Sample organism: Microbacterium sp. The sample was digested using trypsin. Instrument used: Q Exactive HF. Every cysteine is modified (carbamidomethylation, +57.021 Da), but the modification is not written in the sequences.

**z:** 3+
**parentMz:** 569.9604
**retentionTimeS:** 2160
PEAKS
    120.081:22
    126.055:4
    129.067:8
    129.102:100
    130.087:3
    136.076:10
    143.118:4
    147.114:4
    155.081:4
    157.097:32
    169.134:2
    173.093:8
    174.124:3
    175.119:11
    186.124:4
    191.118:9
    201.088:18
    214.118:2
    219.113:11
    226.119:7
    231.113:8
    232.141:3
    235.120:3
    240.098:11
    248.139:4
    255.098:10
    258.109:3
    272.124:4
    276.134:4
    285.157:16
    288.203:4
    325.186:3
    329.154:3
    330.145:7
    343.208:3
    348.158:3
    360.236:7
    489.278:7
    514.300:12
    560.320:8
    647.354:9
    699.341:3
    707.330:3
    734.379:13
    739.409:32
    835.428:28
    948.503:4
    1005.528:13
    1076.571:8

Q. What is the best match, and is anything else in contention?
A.
1) GVQFAEAGLTSSAEGRK	secure

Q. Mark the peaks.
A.
m/z 129.102: a2
m/z 157.097: b2
m/z 835.428: y8
m/z 120.081: imm. F
m/z 201.088: internal AE
m/z 285.157: b3
m/z 734.379: y7
m/z 1005.528: y10
m/z 240.098: internal EAG-18
m/z 219.113: internal FA
m/z 191.118: internal FA-28
m/z 647.354: y6
m/z 129.067: internal AG
m/z 173.093: internal AE-28
m/z 1076.571: y11
m/z 560.320: y5
m/z 489.278: y4
m/z 330.145: internal FAE-18
m/z 360.236: y3
m/z 147.114: y1
m/z 276.134: internal QF
m/z 248.139: internal QF-28
m/z 948.503: y9
m/z 272.124: internal AEA
m/z 258.109: internal EAG
m/z 348.158: internal FAE
m/z 130.087: y1-17
m/z 343.208: y3-17